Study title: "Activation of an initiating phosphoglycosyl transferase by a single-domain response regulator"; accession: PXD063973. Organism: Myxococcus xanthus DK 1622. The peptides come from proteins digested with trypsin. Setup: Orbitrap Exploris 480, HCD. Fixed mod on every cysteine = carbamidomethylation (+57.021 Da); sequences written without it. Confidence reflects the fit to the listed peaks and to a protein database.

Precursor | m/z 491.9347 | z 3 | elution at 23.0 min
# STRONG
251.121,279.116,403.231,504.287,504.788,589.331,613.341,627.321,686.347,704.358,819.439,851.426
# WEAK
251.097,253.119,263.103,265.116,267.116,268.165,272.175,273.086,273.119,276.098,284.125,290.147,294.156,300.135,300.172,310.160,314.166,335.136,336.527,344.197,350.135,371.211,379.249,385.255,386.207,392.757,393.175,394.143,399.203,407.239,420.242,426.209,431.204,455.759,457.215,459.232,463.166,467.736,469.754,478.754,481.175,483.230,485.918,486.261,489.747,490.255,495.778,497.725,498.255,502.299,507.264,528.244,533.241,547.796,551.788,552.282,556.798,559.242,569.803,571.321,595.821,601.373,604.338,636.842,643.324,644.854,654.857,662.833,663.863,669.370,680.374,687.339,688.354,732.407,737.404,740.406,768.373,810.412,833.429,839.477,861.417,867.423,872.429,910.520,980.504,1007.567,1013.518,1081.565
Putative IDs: {"FTLVGHSMGGQLVK": "probable, 90%"}
PTMs: none; Precursor error: +0.9 ppm; Share of listed intensity explained: 14%; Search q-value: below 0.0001; Protein's organism: Myxococcus xanthus; Residues whose order the peaks leave open: G9-K14
Peak labels: y12++ at 613.341, y8+ at 819.439, y11++ at 556.798, y13++ at 663.863, y10++ at 507.264, y9++ at 478.754, y10+ at 1013.518, y6+ at 601.373, y7+ at 732.407, y9-H2O++ at 469.754, b3-H2O+ at 344.197, y11-H2O++ at 547.796, y13-H2O++ at 654.857, y12-H2O++ at 604.338, y10-H2O++ at 498.255, p-NH3+++ at 486.261
Probably co-isolated: MFDSVLDR/2 at m/z 491.74, with b2+ at 279.116, y2+ at 290.147, b3+ at 394.143, y3+ at 403.231, b4+ at 481.175, y4+ at 502.299, y5+ at 589.331, y6+ at 704.358, y7+ at 851.426